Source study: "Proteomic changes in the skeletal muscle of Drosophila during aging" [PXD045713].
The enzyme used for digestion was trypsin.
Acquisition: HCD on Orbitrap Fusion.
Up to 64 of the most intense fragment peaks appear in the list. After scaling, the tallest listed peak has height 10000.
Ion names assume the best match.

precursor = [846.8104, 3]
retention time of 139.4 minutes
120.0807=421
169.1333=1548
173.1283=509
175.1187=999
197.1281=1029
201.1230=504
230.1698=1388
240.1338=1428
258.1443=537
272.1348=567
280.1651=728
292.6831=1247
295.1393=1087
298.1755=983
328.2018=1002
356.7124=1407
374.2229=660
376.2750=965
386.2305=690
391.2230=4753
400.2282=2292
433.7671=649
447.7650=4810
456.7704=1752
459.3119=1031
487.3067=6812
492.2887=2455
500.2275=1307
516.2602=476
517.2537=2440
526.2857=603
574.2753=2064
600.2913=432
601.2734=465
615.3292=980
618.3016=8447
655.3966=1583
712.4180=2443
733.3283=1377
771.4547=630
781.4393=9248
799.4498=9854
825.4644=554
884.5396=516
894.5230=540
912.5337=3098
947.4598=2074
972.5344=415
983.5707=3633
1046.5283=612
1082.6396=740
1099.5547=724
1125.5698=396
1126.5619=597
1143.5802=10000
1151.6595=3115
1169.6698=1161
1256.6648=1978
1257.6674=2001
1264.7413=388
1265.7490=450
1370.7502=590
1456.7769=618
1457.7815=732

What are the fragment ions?
y10 1143.5802
b7 799.4498
b7-H2O 781.4393
y5 618.3016
b3 487.3067
b9 983.5707
b11-H2O 1151.6595
b8 912.5337
b6 712.4180
y4 517.2537
y8 947.4598
y11 iso1 1257.6674
y11 1256.6648
b5 655.3966
internal PV-CO 169.1333
internal GSL-H2O 240.1338
tag ion 230.1698
y6 733.3283
y4-NH3 500.2275
b11 1169.6698
a3 459.3119
internal PV 197.1281
y1 175.1187
internal PVT 298.1755
b10 1082.6396
y13 iso1 1457.7815
internal PVT-H2O 280.1651
b2 374.2229
a7 771.4547
y13 1456.7769
y9 1046.5283
internal PVTLD 526.2857
y10-NH3 1126.5619
y2-NH3 272.1348
b8-H2O 894.5230
internal GSL 258.1443
a8 884.5396
internal SL-CO 173.1283
internal SL 201.1230
y5-NH3 601.2734
b12-H2O iso1 1265.7490
y5-H2O 600.2913
y10-H2O 1125.5698
b12-H2O 1264.7413

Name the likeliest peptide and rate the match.
(+229.16)-SGLPAGSLAVSILPVTLDTPMNR [secure]

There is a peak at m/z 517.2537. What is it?
m/z 517.2537 corresponds to y4, i.e. the last 4 residues (PMNR), charge 1+.

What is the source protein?
Dihydropteridine reductase (Dhpr, Q9VSU6), residues 161 to 183.

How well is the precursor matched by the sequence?
By calculation the m/z is 846.8103, which means an error of +0.1 ppm.